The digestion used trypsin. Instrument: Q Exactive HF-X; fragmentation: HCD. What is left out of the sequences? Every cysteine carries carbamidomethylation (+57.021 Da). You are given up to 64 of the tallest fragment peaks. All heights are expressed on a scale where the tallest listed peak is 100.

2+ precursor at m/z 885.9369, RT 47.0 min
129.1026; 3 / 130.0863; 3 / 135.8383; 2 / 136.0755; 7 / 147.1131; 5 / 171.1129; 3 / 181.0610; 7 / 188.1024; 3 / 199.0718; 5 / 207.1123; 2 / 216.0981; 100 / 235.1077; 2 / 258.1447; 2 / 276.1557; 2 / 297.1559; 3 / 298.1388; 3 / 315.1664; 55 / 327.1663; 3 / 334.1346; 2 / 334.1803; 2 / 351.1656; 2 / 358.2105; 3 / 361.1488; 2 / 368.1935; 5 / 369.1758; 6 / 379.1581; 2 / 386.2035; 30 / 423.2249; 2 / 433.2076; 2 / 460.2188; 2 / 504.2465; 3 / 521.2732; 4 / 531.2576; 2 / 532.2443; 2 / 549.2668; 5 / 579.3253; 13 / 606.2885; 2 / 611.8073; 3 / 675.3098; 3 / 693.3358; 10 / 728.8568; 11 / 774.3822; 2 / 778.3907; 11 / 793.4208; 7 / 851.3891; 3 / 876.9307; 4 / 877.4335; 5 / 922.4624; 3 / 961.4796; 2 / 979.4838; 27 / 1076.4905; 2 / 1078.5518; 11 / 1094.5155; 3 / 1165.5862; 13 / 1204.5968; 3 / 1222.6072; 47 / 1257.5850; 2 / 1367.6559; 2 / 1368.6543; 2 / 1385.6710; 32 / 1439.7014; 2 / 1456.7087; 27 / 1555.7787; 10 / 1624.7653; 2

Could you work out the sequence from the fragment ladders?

Converting the precursor at m/z 885.9369 (2+) to neutral mass gives 1769.859 Da.

y series | from C-terminus | start H2O + H+ (19.018):
y1 147.1131: +128.0953 = K
y2 276.1557: +129.0426 = E
y3 423.2249: +147.0692 = F
y4 579.3253: +156.1004 = R
y6 793.4208: +214.0955 = perhaps D + V (order unknown)
y7 922.4624: +129.0416 = E
y8 979.4838: +57.0214 = G
y9 1078.5518: +99.0680 = V
y10 1165.5862: +87.0344 = S
y11 1222.6072: +57.0210 = G
y12 1385.6710: +163.0638 = Y
y13 1456.7087: +71.0377 = A
y14 1555.7787: +99.0700 = V
Intact peptide (MH+) less the final y ion: 215.09 = perhaps N + T, or Q + S (order unknown)

b series, reading in from the N-terminus, initial value a proton (1.007):
b2 216.0981: +215.0908 = perhaps N + T, or Q + S (order unknown)
b3 315.1664: +99.0683 = V
b4 386.2035: +71.0371 = A
b5 549.2668: +163.0633 = Y
b6 606.2885: +57.0217 = G
b? 1624.7653: +1018.4768 = a gap that this step does not resolve
The whole peptide (MH+ - H2O) lies 128.09 above the last b ion, matching K

The steps fix (215.0908 Da)VAYGSVGE(214.0955 Da)RFEK, where a mass stands for residues that they leave open.

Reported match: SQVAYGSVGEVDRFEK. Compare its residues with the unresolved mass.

215.0908 Da is SQ, whose residues add up to 215.091.
214.0955 Da is VD, whose residues add up to 214.095.
Whole peptide: calculated 1769.858 Da, measured 1769.859.

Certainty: almost certain
Peak assignments:
mz,ion
129.1026,y_1-H2O
130.0863,y_1-NH3
136.0755,immonium Y
147.1131,y_1
171.1129,int(VA)
188.1024,a_2
199.0718,b_2-NH3
207.1123,int(AY-CO)
216.0981,b_2
235.1077,int(AY)
258.1447,y_2-H2O
276.1557,y_2
297.1559,b_3-H2O
298.1388,b_3-NH3
315.1664,b_3
358.2105,a_4
368.1935,b_4-H2O
369.1758,b_4-NH3
386.2035,b_4
423.2249,y_3
521.2732,a_5
531.2576,b_5-H2O
532.2443,b_5-NH3
549.2668,b_5
579.3253,y_4
606.2885,b_6
611.8073,y_11++
675.3098,b_7-H2O
693.3358,y_12++
728.8568,y_13++
774.3822,b_8-H2O
778.3907,y_14++
793.4208,y_6
876.9307,precursor-H2O++
877.4335,precursor-H2O++ M+1
922.4624,y_7
961.4796,y_8-H2O
979.4838,y_8
1078.5518,y_9
1165.5862,y_10
1204.5968,y_11-H2O
1222.6072,y_11
1367.6559,y_12-H2O
1368.6543,y_12-NH3
1385.6710,y_12
1456.7087,y_13
1555.7787,y_14
1624.7653,b_15